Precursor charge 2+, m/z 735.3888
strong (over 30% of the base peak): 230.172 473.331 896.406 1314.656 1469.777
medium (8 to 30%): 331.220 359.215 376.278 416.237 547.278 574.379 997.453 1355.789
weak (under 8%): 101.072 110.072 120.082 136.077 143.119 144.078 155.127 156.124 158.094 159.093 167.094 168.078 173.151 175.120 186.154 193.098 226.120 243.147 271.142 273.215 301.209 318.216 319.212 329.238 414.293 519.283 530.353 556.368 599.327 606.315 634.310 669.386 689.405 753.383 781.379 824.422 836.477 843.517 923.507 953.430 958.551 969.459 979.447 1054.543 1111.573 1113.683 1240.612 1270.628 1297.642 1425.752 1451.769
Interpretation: (+229.16)-EGMSFDTPK(+229.16)
ID confidence: high
Competing matches: none close
Theoretical neutral mass: 1468.7638 Da | Precursor mass error: -0.5 ppm | Intensity explained: 69% | Species: Cupriavidus necator | Residues whose order the peaks leave open: none
Peaks accounted for: 1469.777 precursor, 230.172 whole tag, 896.406 b6, 473.331 y2, 574.379 y3, 376.278 y1, 359.215 b1, 997.453 b7, 547.278 b3, 331.220 a1, 416.237 b2, 634.310 b4, 519.283 a3, 689.405 y4, 923.507 y6, 1111.573 y8, 753.383 a5, 120.082 immonium F, 606.315 a4, 781.379 b5, 969.459 a7, 836.477 y5, 556.368 y3-H2O, 979.447 b7-H2O, 1054.543 y7

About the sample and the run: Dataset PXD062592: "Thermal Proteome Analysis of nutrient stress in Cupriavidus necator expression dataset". In terms of species, the sample is from Cupriavidus necator H16. Sample details: strain: H16; material: cells. The peptides result from digestion with trypsin. Instrument of acquisition: Q Exactive. Processing: isotope clusters collapsed and converted to charge 1; other peaks left as measured.